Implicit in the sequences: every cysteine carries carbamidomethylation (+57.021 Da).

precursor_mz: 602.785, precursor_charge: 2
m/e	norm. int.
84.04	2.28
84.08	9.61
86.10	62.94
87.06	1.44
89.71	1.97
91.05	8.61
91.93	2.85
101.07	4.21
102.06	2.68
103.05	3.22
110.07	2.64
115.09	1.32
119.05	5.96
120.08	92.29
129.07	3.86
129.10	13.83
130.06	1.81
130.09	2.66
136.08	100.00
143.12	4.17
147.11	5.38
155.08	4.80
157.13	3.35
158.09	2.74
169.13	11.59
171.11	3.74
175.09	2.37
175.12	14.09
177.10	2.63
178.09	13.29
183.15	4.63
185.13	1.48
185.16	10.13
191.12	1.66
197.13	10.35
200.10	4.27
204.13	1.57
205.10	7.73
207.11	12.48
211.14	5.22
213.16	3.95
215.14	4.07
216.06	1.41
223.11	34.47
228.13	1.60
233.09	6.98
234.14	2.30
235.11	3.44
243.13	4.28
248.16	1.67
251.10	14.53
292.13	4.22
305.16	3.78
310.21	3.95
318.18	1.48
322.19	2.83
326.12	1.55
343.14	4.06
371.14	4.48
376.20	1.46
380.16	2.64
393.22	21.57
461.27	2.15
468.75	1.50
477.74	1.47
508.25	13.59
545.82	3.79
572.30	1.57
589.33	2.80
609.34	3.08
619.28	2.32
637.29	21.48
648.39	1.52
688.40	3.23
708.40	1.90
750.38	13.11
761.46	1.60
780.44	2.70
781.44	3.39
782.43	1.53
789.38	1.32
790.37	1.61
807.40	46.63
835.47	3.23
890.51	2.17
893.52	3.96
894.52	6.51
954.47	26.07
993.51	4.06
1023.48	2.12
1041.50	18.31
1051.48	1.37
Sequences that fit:
  YSFGLEDAFR	firm
Chemical formula: C56H77N13O17
Monoisotopic mass: 1203.5560 Da
Explained intensity: 72%
Bond coverage: 9 of 9
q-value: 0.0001
Precursor neutral mass: 1203.555 Da
Explained peaks:
| m/z | ion |
|---|---|
| 136.08 | immonium Y |
| 120.08 | immonium F |
| 86.10 | immonium L/I |
| 807.40 | y7 |
| 223.11 | a2 |
| 954.47 | y8 |
| 393.22 | y3 |
| 637.29 | y5 |
| 1041.50 | y9 |
| 251.10 | b2 |
| 175.12 | y1 |
| 508.25 | y4 |
| 750.38 | y6 |
| 207.11 | int(SF-CO) |
| 205.10 | int(FG) |
| 233.09 | b2-H2O |
| 243.13 | int(LE) |
| 292.13 | int(SFG) |
| 143.12 | int(GL-CO) |
| 215.14 | int(LE-CO) |
| 305.16 | y2-NH3 |
| 171.11 | int(GL) |
| 235.11 | int(SF) |
| 322.19 | y2 |
| 158.09 | y1-NH3 |
| 102.06 | immonium E |
| 380.16 | b3-H2O |
| 177.10 | int(FG-CO) |
| 619.28 | y5-H2O |
| 84.04 | immonium E-H2O |
| 1023.48 | y9-H2O |
| 790.37 | y7-NH3 |
| 318.18 | int(FGL) |
| 477.74 | y8 2+ |
| 376.20 | y3-NH3 |
| 789.38 | y7-H2O |

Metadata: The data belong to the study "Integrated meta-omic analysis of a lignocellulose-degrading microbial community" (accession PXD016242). Sample details: organism: SEM1b microbial consortium (Ruminiclostridium thermocellum, Coprothermobacter proteolyticus, Methanothermobacter thermautotrophicus and others); material: cells from culture; medium: spruce cellulose medium; time: 13 h. The protein sample was treated with trypsin for digestion. Data were collected with HCD fragmentation on Q Exactive.